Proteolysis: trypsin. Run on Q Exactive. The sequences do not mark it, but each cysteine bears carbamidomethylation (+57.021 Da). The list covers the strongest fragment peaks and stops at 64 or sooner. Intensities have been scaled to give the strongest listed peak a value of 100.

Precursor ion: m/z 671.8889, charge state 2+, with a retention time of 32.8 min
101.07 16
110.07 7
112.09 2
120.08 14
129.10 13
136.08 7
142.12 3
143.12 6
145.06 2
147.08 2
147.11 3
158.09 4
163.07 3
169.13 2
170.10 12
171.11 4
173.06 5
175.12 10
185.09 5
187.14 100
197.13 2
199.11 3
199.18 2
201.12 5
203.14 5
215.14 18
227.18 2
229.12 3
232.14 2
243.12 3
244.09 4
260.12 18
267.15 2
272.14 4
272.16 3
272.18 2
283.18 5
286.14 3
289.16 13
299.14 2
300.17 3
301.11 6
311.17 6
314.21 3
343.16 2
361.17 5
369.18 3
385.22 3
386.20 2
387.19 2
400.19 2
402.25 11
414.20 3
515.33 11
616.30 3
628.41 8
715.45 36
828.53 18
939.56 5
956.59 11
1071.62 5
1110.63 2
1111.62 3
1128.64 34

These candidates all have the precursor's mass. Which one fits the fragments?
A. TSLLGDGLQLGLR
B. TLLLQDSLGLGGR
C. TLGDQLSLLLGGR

Best fit: C

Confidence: 99%
Assignments: Imm-Q 101.07; Imm-R-NH3 112.09; internal-LG-CO 143.12; internal-GD-CO 145.06; y1-NH3 158.09; internal-LG 171.11; internal-GD 173.06; y1 175.12; a2 187.14; b2-H2O 197.13; internal-LL-CO 199.18; internal-LS 201.12; b2 215.14; internal-LL 227.18; y2 232.14; internal-DQ 244.09; y3-NH3 272.14; b3 272.16; internal-LGD 286.14; y3 289.16; internal-GDQ 301.11; internal-LSL 314.21; b4-H2O 369.18; y4-NH3 385.22; b4 387.19; y4 402.25; internal-LGDQ 414.20; y5 515.33; y6 628.41; y7 715.45; y8 828.53; y9-NH3 939.56; y9 956.59; y10 1071.62; y11-H2O 1110.63; y11-H2O iso1 1111.62; y11 1128.64